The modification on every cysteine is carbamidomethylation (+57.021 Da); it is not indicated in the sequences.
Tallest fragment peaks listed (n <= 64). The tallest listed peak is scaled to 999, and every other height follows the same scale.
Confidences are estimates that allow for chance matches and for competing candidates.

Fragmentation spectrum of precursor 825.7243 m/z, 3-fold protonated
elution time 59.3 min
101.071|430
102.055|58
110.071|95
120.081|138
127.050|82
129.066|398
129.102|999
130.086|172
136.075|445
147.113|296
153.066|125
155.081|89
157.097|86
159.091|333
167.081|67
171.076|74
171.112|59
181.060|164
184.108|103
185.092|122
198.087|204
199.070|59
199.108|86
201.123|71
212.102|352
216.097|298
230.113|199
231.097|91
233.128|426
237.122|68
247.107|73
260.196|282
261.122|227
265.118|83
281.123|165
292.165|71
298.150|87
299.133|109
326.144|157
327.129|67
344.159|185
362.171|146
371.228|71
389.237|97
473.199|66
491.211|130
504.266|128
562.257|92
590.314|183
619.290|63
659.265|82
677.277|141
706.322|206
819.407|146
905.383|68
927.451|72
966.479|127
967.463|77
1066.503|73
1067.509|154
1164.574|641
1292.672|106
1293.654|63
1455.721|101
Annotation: 129.102 -> y1-H2O, 1164.574 -> y10, 136.075 -> Imm-Y, 101.071 -> a2, 233.128 -> internal-PY-CO, 129.066 -> b2, 212.102 -> b3-H2O, 216.097 -> internal-TN, 147.113 -> y1, 260.196 -> y2, 261.122 -> internal-PY, 706.322 -> y6, 198.087 -> internal-TN-H2O, 230.113 -> b3, 344.159 -> b4, 130.086 -> y1-NH3, 326.144 -> b4-H2O, 1067.509 -> y9, 819.407 -> y7, 362.171 -> internal-PYT, 677.277 -> internal-PYTEAN[+0.9840], 120.081 -> Imm-F, 491.211 -> internal-PYTE, 504.266 -> y4, 966.479 -> y8, 1292.672 -> y11, 1455.721 -> y12, 389.237 -> y3, 231.097 -> internal-TE, 199.108 -> internal-PT, 265.118 -> internal-YT, 247.107 -> internal-YT-H2O, 1066.503 -> y18²⁺, 927.451 -> y16-H2O²⁺, 371.228 -> y3-H2O, 201.123 -> internal-LS, 292.165 -> internal-YK, 237.122 -> internal-YT-CO, 327.129 -> b4-NH3, 619.290 -> y5, 171.112 -> internal-PT-CO, 102.055 -> Imm-E
Putative peptide: GATNPYTEAN[+0.9840]YKPTFLSDDELK (90%)
Modified residues: deamidation on N10
Chemical formula: C110H163N25O40
Monoisotopic mass: 2474.1489 Da
Precursor error: +0.9 ppm
Bond coverage: 15 of 21
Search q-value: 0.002
Source protein: Basic helix-loop-helix ARNT-like protein 1 (BMAL1, O00327)
Residues: 127-148
Stretches of unproven order: G1-A2, P5-N10

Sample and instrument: The analysed material came from Homo sapiens. The study examines how the circadian clock protein BMAL1 protects primate mesenchymal progenitor cells from aging by stabilizing heterochromatin and silencing LINE1. This dataset identifies BMAL1-interacting proteins by pull-down with BMAL1 as bait compared with a luciferase (Luc) control, followed by LC-MS/MS. Pull-down proteins separated by gel; bands excised and in-gel digested; nanoLC (Easy nLC 1000) coupled to Q Exactive, data-dependent acquisition, MS1 resolution 70,000, m/z 300–1600. The peptides come from proteins digested with trypsin. How were the spectra acquired? On Q Exactive, using HCD.